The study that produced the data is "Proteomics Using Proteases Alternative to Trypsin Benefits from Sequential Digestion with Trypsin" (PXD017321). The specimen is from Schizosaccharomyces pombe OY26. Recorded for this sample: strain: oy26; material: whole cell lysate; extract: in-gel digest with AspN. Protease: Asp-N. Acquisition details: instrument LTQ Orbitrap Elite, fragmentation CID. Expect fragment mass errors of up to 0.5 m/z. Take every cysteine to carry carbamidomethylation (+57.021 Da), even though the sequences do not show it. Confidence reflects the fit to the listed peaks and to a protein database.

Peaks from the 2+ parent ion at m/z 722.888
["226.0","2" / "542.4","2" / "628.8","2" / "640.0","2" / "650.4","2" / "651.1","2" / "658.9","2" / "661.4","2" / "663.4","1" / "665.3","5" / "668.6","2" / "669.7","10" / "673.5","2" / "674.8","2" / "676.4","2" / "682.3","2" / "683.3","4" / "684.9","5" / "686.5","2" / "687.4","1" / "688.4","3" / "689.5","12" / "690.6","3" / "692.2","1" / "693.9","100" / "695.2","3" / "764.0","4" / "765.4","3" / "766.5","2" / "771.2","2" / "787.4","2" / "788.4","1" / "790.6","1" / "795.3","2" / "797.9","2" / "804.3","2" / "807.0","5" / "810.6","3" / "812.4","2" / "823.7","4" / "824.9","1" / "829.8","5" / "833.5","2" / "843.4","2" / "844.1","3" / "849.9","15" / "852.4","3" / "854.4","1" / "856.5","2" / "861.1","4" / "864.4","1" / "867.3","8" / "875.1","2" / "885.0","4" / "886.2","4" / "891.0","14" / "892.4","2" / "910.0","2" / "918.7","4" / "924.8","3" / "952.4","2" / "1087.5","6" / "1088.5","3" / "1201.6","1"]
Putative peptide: DKNPSIETVVNKT
Confidence: 90%
Modified residues: none | Chemical formula: C61H105N17O23 | Share of listed intensity explained: 6% | Bonds covered: 2 of 12 | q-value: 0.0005 | Source protein: tRNA (guanine(37)-N(1))-methyltransferase (trm5, Q8TFG7) | Position in protein: 160-172 | Organism: Schizosaccharomyces pombe
What each peak is:
["226.0","2" = ? / "542.4","2" = ? / "628.8","2" = ? / "640.0","2" = ? / "650.4","2" = ? / "651.1","2" = ? / "658.9","2" = ? / "661.4","2" = y6 / "663.4","1" = ? / "665.3","5" = ? / "668.6","2" = ? / "669.7","10" = ? / "673.5","2" = ? / "674.8","2" = ? / "676.4","2" = ? / "682.3","2" = ? / "683.3","4" = ? / "684.9","5" = ? / "686.5","2" = ? / "687.4","1" = ? / "688.4","3" = ? / "689.5","12" = ? / "690.6","3" = ? / "692.2","1" = ? / "693.9","100" = ? / "695.2","3" = ? / "764.0","4" = ? / "765.4","3" = ? / "766.5","2" = ? / "771.2","2" = ? / "787.4","2" = ? / "788.4","1" = ? / "790.6","1" = ? / "795.3","2" = ? / "797.9","2" = ? / "804.3","2" = ? / "807.0","5" = ? / "810.6","3" = ? / "812.4","2" = ? / "823.7","4" = ? / "824.9","1" = ? / "829.8","5" = ? / "833.5","2" = ? / "843.4","2" = ? / "844.1","3" = ? / "849.9","15" = ? / "852.4","3" = ? / "854.4","1" = ? / "856.5","2" = ? / "861.1","4" = ? / "864.4","1" = ? / "867.3","8" = b8-H2O / "875.1","2" = ? / "885.0","4" = ? / "886.2","4" = ? / "891.0","14" = ? / "892.4","2" = ? / "910.0","2" = ? / "918.7","4" = ? / "924.8","3" = ? / "952.4","2" = ? / "1087.5","6" = y10 / "1088.5","3" = y10 13C / "1201.6","1" = ?]